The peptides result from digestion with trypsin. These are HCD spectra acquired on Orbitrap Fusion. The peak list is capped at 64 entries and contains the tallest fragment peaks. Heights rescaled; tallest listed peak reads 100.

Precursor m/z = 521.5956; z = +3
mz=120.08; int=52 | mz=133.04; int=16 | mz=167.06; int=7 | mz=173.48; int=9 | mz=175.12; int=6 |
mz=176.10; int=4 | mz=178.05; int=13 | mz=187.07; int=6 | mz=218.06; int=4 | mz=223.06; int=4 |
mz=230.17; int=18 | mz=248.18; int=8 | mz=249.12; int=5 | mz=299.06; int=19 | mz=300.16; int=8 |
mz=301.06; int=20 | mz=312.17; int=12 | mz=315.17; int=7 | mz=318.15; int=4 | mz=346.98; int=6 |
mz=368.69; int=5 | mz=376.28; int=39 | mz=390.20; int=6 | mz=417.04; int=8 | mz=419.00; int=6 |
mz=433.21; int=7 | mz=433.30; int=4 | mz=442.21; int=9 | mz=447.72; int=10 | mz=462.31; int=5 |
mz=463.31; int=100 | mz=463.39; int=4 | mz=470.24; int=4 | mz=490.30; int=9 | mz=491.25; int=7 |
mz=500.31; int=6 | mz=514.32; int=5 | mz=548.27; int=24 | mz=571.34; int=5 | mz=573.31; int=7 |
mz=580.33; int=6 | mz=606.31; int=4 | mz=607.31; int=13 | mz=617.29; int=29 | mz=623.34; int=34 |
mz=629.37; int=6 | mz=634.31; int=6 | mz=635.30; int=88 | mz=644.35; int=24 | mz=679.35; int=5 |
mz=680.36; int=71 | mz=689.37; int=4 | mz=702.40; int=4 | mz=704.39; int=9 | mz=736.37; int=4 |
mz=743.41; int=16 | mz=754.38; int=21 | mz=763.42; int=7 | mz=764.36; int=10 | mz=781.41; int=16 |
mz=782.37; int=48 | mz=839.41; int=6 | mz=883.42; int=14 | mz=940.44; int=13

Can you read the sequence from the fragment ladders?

From precursor m/z 521.5956 and charge 3+, the neutral mass comes to 1561.765 Da.

y series, C-terminal end first, starting from the mass of water plus a proton (19.018):
y1 376.28: +357.26 = K(+229.16)
y2 463.31: +87.03 = S
y3 623.34: +160.03 = C(+57.02)
y4 680.36: +57.02 = G
y5 781.41: +101.05 = T
From the final y ion to the whole peptide (MH+): 781.36 = an unread stretch

Series: b; read from: N-terminus; start: a proton (1.007):
b1 390.20: +389.19 = C(+57.02) with the terminal +229.16
b2 491.25: +101.05 = T
b3 548.27: +57.02 = G
b4 635.30: +87.03 = S
b5 782.37: +147.07 = F
b6 883.42: +101.05 = T
b7 940.44: +57.02 = G
From the last b ion to the whole peptide (MH+, less water): 604.32 = an unread stretch

Match: (tmt)-C(cam)TGSFTGC(cam)SK(tmt), calculated mass 1561.763 Da.

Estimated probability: 99%
What each peak is: 120.08 (imm. F), 133.04 (imm. C(cam)), 218.06 (internal-GC(cam)), 230.17 (whole tag), 249.12 (internal-FT), 312.17 (y3^2), 376.28 (y1), 390.20 (b1), 463.31 (y2), 491.25 (b2), 548.27 (b3), 606.31 (y3-17), 607.31 (a4), 617.29 (b4-18), 623.34 (y3), 635.30 (b4), 680.36 (y4), 754.38 (a5), 764.36 (b5-18), 781.41 (y5), 782.37 (b5), 883.42 (b6), 940.44 (b7)